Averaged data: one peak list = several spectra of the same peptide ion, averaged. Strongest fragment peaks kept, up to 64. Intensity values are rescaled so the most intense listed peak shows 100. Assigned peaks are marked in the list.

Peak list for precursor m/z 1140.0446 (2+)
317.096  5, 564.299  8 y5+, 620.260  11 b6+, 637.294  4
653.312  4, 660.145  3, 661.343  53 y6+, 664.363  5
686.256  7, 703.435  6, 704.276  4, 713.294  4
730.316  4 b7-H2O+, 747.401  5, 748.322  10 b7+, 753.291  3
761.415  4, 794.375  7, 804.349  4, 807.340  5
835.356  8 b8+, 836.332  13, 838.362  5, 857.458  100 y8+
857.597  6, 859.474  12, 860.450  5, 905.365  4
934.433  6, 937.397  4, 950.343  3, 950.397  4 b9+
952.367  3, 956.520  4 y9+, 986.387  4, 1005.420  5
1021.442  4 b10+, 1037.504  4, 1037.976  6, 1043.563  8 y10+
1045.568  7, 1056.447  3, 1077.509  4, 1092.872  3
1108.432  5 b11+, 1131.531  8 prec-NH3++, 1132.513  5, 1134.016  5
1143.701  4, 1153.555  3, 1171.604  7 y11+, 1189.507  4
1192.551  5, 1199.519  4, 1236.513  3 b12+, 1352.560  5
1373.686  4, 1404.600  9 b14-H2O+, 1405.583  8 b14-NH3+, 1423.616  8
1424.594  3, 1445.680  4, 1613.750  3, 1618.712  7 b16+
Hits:
1. MNSSSLQSDASQSVPVPTTTNK (99%)
PTMs: none; Formula: C92H155N27O38S; Calculated mass: 2278.0747 Da

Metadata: The sample was sourced from Zea mays. The fragments were produced by CID.